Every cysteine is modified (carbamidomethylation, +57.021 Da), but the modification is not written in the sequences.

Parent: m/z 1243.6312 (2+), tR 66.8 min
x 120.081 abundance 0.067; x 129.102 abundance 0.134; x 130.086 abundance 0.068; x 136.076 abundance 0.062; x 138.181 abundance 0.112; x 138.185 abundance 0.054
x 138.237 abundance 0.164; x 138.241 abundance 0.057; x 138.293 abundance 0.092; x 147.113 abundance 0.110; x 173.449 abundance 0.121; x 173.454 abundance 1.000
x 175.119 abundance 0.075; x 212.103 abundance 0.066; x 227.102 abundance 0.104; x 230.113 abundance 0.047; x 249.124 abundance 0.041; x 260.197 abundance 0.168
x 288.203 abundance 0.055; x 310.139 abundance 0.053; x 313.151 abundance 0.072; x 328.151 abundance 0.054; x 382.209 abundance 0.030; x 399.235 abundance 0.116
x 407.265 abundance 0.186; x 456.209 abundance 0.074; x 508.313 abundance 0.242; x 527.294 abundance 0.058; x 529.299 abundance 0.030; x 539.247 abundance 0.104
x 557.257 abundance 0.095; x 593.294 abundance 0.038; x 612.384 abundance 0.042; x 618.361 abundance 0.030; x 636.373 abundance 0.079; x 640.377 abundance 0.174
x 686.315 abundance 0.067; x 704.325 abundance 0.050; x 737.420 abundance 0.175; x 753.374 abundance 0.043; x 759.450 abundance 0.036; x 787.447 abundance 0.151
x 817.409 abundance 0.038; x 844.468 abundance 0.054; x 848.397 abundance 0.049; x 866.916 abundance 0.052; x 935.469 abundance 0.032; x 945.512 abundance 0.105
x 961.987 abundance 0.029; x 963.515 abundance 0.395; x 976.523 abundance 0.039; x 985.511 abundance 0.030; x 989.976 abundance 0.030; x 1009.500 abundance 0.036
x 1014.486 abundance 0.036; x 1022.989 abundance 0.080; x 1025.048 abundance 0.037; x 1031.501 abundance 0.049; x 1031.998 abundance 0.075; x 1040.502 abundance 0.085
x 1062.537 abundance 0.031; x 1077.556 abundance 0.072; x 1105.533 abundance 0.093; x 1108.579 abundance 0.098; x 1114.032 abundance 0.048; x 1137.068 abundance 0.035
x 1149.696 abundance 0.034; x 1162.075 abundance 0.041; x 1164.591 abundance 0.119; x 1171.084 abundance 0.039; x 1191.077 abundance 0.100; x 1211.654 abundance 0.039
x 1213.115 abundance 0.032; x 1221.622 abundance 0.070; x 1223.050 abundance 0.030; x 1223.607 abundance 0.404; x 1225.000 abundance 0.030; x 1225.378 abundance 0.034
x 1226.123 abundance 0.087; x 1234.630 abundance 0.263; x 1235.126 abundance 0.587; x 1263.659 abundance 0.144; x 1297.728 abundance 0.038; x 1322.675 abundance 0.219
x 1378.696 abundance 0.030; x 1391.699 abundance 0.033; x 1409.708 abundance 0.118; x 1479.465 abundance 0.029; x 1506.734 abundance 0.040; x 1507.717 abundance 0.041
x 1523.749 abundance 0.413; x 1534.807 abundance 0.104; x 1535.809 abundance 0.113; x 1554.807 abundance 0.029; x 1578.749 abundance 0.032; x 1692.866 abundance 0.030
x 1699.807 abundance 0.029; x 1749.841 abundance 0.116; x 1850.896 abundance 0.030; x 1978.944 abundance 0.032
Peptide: RIEQIFGTYDVSNPETQTFLK
Match confidence: 99%
Close rivals: none
Cleavages seen: 17 of 20
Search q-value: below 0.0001
Protein: Sulfate adenylyltransferase (SMUL_2405, A0AA86AN11)
Protein positions: 106-126
Species: Sulfurospirillum multivorans
Precursor neutral mass: 2485.248 Da
Fragment annotation: imm F (120.081); y1-H2O (129.102); y1-NH3 (130.086); imm Y (136.076); y1 (147.113); int. NP (212.103); int. PE (227.102); int. TQ (230.113); int. TF (249.124); y2 (260.197); int. PET-H2O (310.139); int. PET (328.151); b3-NH3 (382.209); b3 (399.235); y3 (407.265); int. PETQ (456.209); y4 (508.313); b4 (527.294); int. PETQT (557.257); a5 (612.384); y5-H2O (618.361); y5 (636.373); b5 (640.377); int. PETQTF (704.325); y6 (737.420); b13-H2O^2 (753.374); a6 (759.450); b6 (787.447); b7 (844.468); b15-NH3^2 (866.916); b8 (945.512); y8 (963.515); b17^2 (989.976); b18-H2O^2 (1031.501); b18-NH3^2 (1031.998); b18^2 (1040.502); y9 (1077.556); b19-NH3^2 (1105.533); b9 (1108.579); b19^2 (1114.032); b20-NH3^2 (1162.075); y10 (1164.591); b10 (1223.607); parent-H2O^2 (1234.630); parent-NH3^2 (1235.126); y11 (1263.659); b11 (1322.675); y12 (1378.696); b12-H2O (1391.699); b12 (1409.708); b13-NH3 (1506.734); b13 (1523.749); y15 (1699.807); b15 (1749.841); b16 (1850.896); b17 (1978.944)

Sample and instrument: Species listed for the study: Sulfurospirillum multivorans and Sulfurospirillum cavolei NBRC 109482. Sample details: material: cells; extract: crude extract, short SDS gel cleanup. The proteins had been digested by trypsin. Acquisition details: instrument Orbitrap Fusion, fragmentation HCD.